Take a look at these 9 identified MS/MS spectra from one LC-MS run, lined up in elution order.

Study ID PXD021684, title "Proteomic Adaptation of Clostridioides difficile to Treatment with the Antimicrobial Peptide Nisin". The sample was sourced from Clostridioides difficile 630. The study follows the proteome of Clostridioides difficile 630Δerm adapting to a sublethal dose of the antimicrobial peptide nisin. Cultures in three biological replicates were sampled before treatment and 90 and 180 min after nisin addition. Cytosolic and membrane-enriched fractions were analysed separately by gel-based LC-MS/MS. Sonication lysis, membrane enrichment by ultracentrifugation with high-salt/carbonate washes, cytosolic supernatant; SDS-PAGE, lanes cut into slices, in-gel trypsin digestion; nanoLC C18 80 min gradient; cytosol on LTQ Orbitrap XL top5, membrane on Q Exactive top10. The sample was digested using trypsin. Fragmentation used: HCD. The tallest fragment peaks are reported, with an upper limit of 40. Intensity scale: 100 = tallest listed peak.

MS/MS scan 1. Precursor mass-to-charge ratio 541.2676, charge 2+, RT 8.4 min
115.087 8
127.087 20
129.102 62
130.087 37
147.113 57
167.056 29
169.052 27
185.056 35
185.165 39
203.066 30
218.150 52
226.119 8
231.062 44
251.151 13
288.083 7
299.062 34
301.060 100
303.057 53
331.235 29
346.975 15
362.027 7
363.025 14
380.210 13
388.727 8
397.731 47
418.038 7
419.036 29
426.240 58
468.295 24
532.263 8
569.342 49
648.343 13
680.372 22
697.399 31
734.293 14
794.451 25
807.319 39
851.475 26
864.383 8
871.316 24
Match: DDGPQTHLAK - almost certain
Assigned peaks:
  129.102 y1-H2O
  130.087 y1-NH3
  147.113 y1
  203.066 a2
  218.150 y2
  226.119 PQ internal
  231.062 b2
  251.151 HL internal
  288.083 b3
  331.235 y3
  388.727 y7-H2O(2+)
  397.731 y7(2+)
  426.240 y8(2+)
  468.295 y4
  532.263 precursor-H2O(2+)
  569.342 y5
  648.343 PQTHLA internal
  680.372 y6-NH3
  697.399 y6
  794.451 y7
  851.475 y8
  864.383 b8

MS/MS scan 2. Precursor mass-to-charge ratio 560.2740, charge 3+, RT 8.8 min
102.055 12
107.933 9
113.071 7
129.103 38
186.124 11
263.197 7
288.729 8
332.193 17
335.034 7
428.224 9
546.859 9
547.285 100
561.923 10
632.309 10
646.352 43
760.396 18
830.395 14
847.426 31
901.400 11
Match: M[Oxidation]KLNEEASNVSQGQK - highly likely
Assigned peaks:
  102.055 immonium E
  129.103 y1-H2O
  332.193 y3
  547.285 y5
  632.309 b5
  646.352 y6
  760.396 y7
  830.395 y8-NH3
  847.426 y8

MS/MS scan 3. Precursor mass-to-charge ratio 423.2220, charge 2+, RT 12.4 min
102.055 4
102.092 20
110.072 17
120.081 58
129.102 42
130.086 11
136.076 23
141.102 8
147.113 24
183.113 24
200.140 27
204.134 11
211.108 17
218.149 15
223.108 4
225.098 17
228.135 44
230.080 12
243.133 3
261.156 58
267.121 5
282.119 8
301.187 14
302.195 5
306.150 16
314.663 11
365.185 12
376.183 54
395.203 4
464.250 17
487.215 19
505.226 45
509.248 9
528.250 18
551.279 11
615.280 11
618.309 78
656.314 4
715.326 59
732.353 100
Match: INLEDGGK - almost certain
Assigned peaks:
  102.055 immonium E
  129.102 y1-H2O
  130.086 y1-NH3
  147.113 y1
  200.140 a2
  204.134 y2
  211.108 b2-NH3
  228.135 b2
  243.133 LE internal
  261.156 y3
  376.183 y4
  487.215 y5-H2O
  505.226 y5
  618.309 y6
  715.326 y7-NH3
  732.353 y7
Another precursor seems to contribute: LSHGNFSYM[Oxidation]AK, 3+, precursor 424.20. Ions: y2 218.149, y3 365.185, b4 395.203, b5 509.248, y4 528.250, y5 615.280, b6 656.314

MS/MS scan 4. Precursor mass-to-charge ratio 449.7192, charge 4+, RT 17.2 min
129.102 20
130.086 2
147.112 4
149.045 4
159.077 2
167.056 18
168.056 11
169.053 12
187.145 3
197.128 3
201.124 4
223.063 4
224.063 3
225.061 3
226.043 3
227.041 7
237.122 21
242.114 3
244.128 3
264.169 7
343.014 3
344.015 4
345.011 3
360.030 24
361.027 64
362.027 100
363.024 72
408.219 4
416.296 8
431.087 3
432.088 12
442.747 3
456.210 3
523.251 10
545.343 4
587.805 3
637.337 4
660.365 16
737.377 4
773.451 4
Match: VKDEM[Oxidation]EM[Oxidation]QLDELRK - highly likely
Assigned peaks:
  129.102 y1-H2O
  130.086 y1-NH3
  147.112 y1
  264.169 y4-H2O(2+)
  416.296 y3
  442.747 y7-NH3(2+)
  545.343 y4
  660.365 y5
  773.451 y6

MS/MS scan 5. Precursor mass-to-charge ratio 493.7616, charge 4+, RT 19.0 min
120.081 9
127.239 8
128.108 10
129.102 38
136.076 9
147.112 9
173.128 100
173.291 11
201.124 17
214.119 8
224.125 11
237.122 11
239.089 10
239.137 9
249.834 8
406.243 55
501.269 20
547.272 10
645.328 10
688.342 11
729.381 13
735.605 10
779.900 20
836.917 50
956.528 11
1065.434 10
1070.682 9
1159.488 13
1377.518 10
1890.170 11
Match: VTVNTDEEKVKDLPEQK - highly likely
Assigned peaks:
  129.102 y1-H2O
  147.112 y1
  173.128 a2
  201.124 b2
  214.119 VN internal
  501.269 y4
  729.381 y6
  779.900 y13(2+)
  836.917 y14(2+)
  956.528 y8

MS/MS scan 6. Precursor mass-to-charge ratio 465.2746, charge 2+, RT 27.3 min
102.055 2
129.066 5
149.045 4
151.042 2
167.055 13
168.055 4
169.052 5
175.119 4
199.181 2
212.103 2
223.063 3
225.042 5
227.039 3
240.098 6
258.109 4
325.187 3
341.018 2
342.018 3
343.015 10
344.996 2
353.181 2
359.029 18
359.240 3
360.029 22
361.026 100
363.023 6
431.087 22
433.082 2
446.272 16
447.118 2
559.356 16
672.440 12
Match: EQIISALR - almost certain
Assigned peaks:
  102.055 a1
  175.119 y1
  240.098 b2-H2O
  258.109 b2
  353.181 b3-H2O
  359.240 y3
  446.272 y4
  559.356 y5
  672.440 y6

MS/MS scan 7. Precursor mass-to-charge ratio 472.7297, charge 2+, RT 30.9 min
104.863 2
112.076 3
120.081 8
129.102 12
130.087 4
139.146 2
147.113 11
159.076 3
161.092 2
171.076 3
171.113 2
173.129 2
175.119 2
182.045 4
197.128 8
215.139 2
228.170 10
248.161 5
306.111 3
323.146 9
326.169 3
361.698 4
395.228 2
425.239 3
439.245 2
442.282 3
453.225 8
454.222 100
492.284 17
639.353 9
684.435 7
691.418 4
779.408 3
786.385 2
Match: TGM[Oxidation]FPFTK - almost certain
Assigned peaks:
  120.081 immonium F
  129.102 y1-H2O
  130.087 y1-NH3
  147.113 y1
  159.076 b2
  248.161 y2
  306.111 b3
  395.228 y3
  492.284 y4
  639.353 y5
  779.408 y7-CH4SO
  786.385 y6

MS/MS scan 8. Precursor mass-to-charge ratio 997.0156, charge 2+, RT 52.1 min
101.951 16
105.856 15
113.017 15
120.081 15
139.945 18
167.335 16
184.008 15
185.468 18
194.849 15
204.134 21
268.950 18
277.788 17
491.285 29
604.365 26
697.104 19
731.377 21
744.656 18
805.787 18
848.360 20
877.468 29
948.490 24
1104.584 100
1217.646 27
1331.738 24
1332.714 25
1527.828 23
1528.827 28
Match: FSSGSPVNLGVASDAITSVGK - highly likely
Assigned peaks:
  120.081 immonium F
  204.134 y2
  491.285 y5
  604.365 y6
  877.468 y9
  948.490 y10
  1104.584 y12
  1331.738 y14
  1527.828 y16
  1528.827 y16 isotope

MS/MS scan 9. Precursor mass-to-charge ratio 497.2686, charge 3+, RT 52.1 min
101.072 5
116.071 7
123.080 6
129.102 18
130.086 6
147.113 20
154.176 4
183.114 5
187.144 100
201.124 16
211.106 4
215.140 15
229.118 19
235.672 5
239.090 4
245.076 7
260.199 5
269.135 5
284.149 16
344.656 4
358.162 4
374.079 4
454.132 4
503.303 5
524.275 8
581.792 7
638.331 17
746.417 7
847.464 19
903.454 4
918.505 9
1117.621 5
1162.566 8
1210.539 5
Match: TILDEATDKWGIK - almost certain
Assigned peaks:
  129.102 y1-H2O
  130.086 y1-NH3
  147.113 y1
  187.144 a2
  201.124 LD-CO internal
  215.140 b2
  229.118 LD internal
  245.076 DE internal
  260.199 y2
  358.162 LDE internal
  503.303 y4
  524.275 y9(2+)
  581.792 y10(2+)
  638.331 y11(2+)
  746.417 y6
  847.464 y7
  918.505 y8
  1162.566 y10